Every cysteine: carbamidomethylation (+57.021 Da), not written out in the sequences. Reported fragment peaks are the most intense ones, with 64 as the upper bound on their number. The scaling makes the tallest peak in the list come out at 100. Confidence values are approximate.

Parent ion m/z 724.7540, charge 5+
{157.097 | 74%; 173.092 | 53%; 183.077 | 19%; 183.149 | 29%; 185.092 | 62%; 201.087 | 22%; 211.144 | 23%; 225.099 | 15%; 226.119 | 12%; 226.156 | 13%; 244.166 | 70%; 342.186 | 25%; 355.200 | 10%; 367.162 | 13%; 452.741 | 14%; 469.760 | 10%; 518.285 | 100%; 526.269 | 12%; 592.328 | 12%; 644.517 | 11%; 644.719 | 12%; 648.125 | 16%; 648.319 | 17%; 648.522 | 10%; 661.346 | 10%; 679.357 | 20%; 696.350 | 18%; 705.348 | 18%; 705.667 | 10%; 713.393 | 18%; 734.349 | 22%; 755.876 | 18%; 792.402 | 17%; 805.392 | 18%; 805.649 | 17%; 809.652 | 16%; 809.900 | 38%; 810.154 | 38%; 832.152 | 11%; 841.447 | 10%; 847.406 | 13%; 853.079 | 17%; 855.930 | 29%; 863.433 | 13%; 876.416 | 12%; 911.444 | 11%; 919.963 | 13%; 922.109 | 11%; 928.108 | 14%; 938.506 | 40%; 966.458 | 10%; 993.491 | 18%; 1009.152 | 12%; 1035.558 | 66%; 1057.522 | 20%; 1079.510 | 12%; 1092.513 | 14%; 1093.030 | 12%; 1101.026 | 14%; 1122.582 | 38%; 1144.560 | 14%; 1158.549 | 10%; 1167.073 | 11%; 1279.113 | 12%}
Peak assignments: none made
Putative peptide: no reliable match
Neutral mass: 3618.734 Da

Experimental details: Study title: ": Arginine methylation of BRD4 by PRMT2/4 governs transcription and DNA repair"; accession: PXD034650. The biological source of the sample is Homo sapiens. Sample details: strain: HEK293T; material: Myc-BRD4 immunoprecipitate gel band; genotype: overexpression of Myc-BRD4. Proteolysis: trypsin. These are HCD spectra acquired on Orbitrap Fusion Lumos.